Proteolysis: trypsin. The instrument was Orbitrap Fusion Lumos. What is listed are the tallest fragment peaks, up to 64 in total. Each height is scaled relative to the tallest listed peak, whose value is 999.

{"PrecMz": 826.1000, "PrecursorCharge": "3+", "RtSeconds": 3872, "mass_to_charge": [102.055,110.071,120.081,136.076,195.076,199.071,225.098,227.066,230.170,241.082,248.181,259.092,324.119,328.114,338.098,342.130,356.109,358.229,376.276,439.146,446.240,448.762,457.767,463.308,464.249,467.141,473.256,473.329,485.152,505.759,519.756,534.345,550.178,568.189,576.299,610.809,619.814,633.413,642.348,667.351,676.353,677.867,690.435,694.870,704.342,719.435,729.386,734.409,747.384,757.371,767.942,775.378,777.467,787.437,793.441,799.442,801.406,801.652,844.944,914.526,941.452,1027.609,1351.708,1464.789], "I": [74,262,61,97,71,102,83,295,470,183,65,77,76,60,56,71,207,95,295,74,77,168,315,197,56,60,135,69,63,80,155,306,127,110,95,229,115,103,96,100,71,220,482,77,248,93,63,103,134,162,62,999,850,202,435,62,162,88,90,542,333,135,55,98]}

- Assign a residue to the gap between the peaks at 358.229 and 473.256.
  A residue mass of 115.027, that of aspartate (D), matches the observed gap of 115.027.

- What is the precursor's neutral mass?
  The calculation (m/z − 1.00728) × 3 returns 2475.278 Da.

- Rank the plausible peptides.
  (+229.16)-QDSGSAPS(+79.97)PLSLLHSGVASK(+229.16)
ID confidence: confident

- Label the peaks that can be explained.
  376.276 [y1 +K(+229.16)]; 463.308 [y2 +S]; 534.345 [y3 +A]; 633.413 [y4 +V]; 690.435 [y5 +G]; 777.467 [y6 +S]; 914.526 [y7 +H]; 457.767 [y7^2]; 1027.609 [y8 +L]; 719.435 [y12^2]; 358.229 [b1 +(+229.16)-Q]; 473.256 [b2 +D]; 704.342 [b5 +SGS]; 775.378 [b6 +A]; 448.762 [y7-H2O^2]; 757.371 [b6-H2O]; 941.452 [b8-H3PO4]; 1351.708 [b12-H3PO4]; 1464.789 [b13-H3PO4]; 844.944 [b15-H3PO4^2]; 747.384 [a6]; 793.441 [precursor-H3PO4^3]; 225.098 [int(HS)]; 110.071 [imm. H]; 230.170 [whole tag]

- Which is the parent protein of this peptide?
  Krueppel-like factor 9 (Klf9, O35739), residues 115 to 134.

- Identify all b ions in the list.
  b1, b2, b5 and b6.

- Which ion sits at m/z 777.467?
  m/z 777.467 is identified as y6, representing the last 6 residues (SGVASK), charge 1+.